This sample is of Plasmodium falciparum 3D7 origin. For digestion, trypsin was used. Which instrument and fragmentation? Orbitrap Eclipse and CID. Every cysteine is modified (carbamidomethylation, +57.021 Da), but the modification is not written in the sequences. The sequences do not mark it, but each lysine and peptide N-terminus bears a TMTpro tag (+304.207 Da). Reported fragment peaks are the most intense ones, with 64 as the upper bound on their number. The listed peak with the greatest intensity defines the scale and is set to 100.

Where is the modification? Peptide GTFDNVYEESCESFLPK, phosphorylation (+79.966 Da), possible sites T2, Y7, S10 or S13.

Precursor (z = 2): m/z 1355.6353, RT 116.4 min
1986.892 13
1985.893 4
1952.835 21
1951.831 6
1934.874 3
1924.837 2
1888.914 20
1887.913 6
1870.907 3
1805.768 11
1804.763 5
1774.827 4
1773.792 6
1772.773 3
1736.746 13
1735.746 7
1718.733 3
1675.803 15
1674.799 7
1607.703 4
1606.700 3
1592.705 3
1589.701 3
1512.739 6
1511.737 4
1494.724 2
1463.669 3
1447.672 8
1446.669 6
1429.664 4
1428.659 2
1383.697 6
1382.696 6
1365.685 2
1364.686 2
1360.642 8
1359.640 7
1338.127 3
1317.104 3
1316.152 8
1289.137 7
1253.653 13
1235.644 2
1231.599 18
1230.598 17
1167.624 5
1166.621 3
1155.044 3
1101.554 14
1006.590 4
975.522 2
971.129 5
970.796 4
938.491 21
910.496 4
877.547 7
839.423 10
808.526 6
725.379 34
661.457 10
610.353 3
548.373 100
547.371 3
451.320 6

GTFDNVYEESCES[+79.9663]FLPK, modified at S13. Ion(s) b10 at 1446.669, b11 at 1606.700 and b12 at 1735.746: match for S13, no match for S10. Supporting ion data: b7 at 1101.554, b8 at 1230.598 and b12 at 1735.746. Fit: S13, not Y7. Modification at S13 explains b4 at 725.379, b6 at 938.491 and b8 at 1230.598; modification at T2 does not.

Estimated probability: 99%
Fragment annotation:
ion	m/z
y1	451.320
y2	548.373
y3	661.457
y4	808.526
y5	975.522
y11	1772.773
y13	1985.893
b3	610.353
b4	725.379
b5	839.423
b6	938.491
b7	1101.554
b8	1230.598
b9	1359.640
b10	1446.669
b11	1606.700
b12	1735.746
y5-H3PO4	877.547
y6-H3PO4	1006.590
y7-H3PO4	1166.621
y8-H3PO4	1253.653
y9-H3PO4	1382.696
y10-H3PO4	1511.737
y11-H3PO4	1674.799
y13-H3PO4	1887.913
b10-H2O	1428.659
b12-NH3	1718.733
b13-H3PO4	1804.763
b14-H3PO4	1951.831
a6	910.496
y7-H3PO4 isotope	1167.624
b8 isotope	1231.599
b9 isotope	1360.642
y9-H3PO4 isotope	1383.697
b10 isotope	1447.672
y10-H3PO4 isotope	1512.739
b11 isotope	1607.703
b12 isotope	1736.746